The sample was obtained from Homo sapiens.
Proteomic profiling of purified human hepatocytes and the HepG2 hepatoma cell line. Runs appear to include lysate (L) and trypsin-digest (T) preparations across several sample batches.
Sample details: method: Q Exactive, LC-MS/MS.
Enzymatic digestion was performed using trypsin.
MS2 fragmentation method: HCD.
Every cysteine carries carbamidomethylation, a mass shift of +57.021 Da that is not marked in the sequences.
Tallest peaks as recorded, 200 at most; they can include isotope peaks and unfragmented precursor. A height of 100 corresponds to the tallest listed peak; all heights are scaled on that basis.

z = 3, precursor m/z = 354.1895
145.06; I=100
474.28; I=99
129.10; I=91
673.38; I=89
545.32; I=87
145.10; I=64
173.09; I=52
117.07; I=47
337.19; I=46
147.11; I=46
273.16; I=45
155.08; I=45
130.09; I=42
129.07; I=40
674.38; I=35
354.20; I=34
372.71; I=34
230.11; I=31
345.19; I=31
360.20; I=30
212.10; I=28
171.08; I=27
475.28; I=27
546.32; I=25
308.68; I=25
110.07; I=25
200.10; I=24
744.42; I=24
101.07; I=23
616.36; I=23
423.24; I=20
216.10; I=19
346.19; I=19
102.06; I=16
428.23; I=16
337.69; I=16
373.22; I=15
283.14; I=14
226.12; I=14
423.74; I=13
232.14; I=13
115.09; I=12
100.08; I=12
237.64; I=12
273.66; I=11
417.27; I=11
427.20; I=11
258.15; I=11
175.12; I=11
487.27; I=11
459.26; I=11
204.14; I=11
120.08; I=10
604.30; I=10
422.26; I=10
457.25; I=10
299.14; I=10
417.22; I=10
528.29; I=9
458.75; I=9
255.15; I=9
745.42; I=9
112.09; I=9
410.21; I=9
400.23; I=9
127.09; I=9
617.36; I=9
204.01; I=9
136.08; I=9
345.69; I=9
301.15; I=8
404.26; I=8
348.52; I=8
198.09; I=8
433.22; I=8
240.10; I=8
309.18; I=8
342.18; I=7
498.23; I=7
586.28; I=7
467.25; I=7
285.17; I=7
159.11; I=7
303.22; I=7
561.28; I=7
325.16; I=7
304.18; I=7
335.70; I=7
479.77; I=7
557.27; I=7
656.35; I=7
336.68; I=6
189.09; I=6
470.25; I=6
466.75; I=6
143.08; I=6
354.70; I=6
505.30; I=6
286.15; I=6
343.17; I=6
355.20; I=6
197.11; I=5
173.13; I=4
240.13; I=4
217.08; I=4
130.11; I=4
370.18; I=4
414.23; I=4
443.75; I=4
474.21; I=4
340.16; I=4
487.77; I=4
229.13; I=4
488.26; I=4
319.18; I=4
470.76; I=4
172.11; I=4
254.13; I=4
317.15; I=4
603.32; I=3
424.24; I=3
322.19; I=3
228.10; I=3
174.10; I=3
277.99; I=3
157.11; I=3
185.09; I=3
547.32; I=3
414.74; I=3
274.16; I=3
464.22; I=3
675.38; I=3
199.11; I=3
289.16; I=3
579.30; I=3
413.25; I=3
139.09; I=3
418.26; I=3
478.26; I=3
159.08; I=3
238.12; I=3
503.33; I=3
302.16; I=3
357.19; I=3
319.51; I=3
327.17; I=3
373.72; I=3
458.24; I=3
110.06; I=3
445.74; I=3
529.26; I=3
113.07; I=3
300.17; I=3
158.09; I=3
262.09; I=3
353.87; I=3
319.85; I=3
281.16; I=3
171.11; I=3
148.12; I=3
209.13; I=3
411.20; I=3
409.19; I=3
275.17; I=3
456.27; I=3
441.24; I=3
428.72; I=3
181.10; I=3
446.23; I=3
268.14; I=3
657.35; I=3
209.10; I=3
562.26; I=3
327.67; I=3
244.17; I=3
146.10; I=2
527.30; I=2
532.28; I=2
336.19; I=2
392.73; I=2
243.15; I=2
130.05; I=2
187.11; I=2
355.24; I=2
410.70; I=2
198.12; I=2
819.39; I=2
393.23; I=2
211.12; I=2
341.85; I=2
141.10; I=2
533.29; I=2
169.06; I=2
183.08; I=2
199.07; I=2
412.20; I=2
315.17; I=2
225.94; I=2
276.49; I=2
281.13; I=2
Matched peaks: 147.11 y1, 204.14 y2, 209.13 y4 2+, 474.28 y5, 237.64 y5 2+, 545.32 y6, 273.16 y6 2+, 616.36 y7, 308.68 y7 2+, 673.38 y8, 337.19 y8 2+, 744.42 y9, 372.71 y9 2+, 423.24 y10 2+, 458.75 y11 2+, 487.27 y12 2+, 145.06 b2, 216.10 b3, 317.15 b4, 129.10 y1-H2O, 130.09 y1-NH3, 187.11 y2-NH3, 172.11 y3-NH3 2+, 400.23 y4-NH3, 457.25 y5-NH3, 229.13 y5-NH3 2+, 528.29 y6-NH3, 300.17 y7-NH3 2+, 656.35 y8-NH3, 414.23 y10-H2O 2+, 478.26 y12-H2O 2+, 198.09 b3-H2O, 299.14 b4-H2O, 370.18 b5-H2O, 427.20 b6-H2O, 498.23 b7-H2O, 117.07 a2, 101.07 internal GA-CO, 115.09 internal AA-CO, 129.07 internal GA, 143.08 internal AA, 145.10 internal AT-CO, 155.08 internal AT-H2O, 173.09 internal AT, 200.10 internal AGA, 212.10 internal GAT-H2O, 230.11 internal GAT, 301.15 internal GATA, 112.09 imm. R-NH3, 130.11 y1-H2O isotope, 146.10 internal AT-CO isotope, 148.12 y1 isotope, 174.10 internal AT isotope, 273.66 y6 2+ isotope, 274.16 y6 2+ 2nd isotope, 309.18 y7 2+ isotope, 337.69 y8 2+ isotope, 373.22 y9 2+ isotope, 373.72 y9 2+ 2nd isotope, 423.74 y10 2+ isotope, 424.24 y10 2+ 2nd isotope, 475.28 y5 isotope, 487.77 y12 2+ isotope, 546.32 y6 isotope, 547.32 y6 2nd isotope, 617.36 y7 isotope, 657.35 y8-NH3 isotope, 674.38 y8 isotope, 675.38 y8 2nd isotope, 745.42 y9 isotope
Interpretation: SGATAGAAGGRGK (firm, 99%)
PTMs: none
Elemental formula: C41H73N17O16
Calculated mass: 1059.5421 Da
Intensity explained: 66%
Backbone bonds with an ion: 11 of 12
Species: Homo sapiens
Precursor neutral mass: 1059.547 Da
Order not shown by the fragments: G10-R11